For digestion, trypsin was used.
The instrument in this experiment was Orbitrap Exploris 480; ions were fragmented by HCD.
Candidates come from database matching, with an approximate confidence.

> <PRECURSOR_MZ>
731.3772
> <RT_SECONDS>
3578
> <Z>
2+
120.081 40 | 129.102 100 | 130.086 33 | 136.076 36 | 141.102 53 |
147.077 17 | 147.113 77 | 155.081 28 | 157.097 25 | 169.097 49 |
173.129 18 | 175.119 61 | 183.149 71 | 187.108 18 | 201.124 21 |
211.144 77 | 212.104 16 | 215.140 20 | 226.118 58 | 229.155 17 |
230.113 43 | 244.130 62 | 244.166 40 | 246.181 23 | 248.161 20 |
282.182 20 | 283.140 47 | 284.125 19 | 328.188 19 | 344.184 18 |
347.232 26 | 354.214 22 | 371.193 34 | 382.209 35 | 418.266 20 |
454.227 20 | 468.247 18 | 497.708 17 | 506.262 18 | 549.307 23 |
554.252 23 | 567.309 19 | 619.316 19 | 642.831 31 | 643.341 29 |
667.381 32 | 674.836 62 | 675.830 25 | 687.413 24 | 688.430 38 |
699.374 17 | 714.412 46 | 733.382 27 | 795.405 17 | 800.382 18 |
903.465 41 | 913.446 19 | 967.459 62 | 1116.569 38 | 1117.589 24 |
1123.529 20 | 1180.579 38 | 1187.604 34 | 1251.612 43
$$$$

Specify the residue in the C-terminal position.
K (lysine).

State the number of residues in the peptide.
Residues: 15.

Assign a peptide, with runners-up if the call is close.
  LPAGGVGDM[+15.9949]VMATVK (very strong, 98%)

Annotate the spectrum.
129.102 = y1-H2O | 130.086 = y1-NH3 | 147.113 = y1 | 183.149 = a2 | 211.144 = b2 | 226.118 = internal-PAG | 229.155 = y2-NH3 | 246.181 = y2 | 282.182 = b3 | 283.140 = internal-PAGG | 347.232 = y3 | 382.209 = internal-PAGGV | 418.266 = y4 | 549.307 = y5 | 642.831 = y14-CH4SO++ | 674.836 = y14++ | 699.374 = p-CH4SO++ | 795.405 = y7 | 903.465 = y9-CH4SO | 913.446 = b10 | 967.459 = y9 | 1116.569 = y12-CH4SO | 1180.579 = y12 | 1187.604 = y13-CH4SO | 1251.612 = y13

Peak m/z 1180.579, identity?
The m/z 1180.579 peak is y12, meaning the last 12 residues (GGVGDMVMATVK), charge 1+.